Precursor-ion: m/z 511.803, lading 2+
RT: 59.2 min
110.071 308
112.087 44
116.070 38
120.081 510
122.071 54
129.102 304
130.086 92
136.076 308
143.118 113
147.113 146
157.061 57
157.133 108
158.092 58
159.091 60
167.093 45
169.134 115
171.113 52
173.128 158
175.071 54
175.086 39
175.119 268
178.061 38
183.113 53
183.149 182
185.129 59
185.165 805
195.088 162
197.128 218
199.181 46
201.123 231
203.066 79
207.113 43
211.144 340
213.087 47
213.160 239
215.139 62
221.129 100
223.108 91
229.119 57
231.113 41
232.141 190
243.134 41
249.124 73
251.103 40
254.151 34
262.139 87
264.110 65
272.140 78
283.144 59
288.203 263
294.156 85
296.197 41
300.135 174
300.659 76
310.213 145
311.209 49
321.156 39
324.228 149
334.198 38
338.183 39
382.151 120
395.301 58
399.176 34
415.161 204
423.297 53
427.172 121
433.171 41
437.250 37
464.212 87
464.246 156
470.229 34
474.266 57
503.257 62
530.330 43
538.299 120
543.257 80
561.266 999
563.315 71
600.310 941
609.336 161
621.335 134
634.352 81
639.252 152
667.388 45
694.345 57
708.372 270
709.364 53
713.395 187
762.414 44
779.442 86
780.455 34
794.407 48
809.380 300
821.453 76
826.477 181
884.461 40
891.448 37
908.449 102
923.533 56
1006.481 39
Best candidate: VPLLPGVDGR
Estimated confidence: near certain, 99%
Modified residues: none; Molecular formula: C46H79N13O13; Calculated monoisotopic mass: 1021.5920 Da; Share of listed intensity explained: 20%; Bonds covered: 7 of 9; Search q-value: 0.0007; Protein: Tryptophan--tRNA ligase (trpS, A0A857DHP7); Position in protein: 185-194; Order not fixed by the main ion series: G6-D8
Matched peaks: 112.09 (imm. R-NH3), 158.09 (y1-NH3), 169.13 (a2), 175.12 (y1), 197.13 (b2), 232.14 (y2), 300.66 (y6^2+), 310.21 (b3), 395.30 (a4), 423.30 (b4), 503.26 (y5), 600.31 (y6), 713.40 (y7), 826.48 (y8), 923.53 (y9)

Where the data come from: Enzyme: trypsin. The fragmentation method was HCD, and the measurements were made on Orbitrap Exploris 480.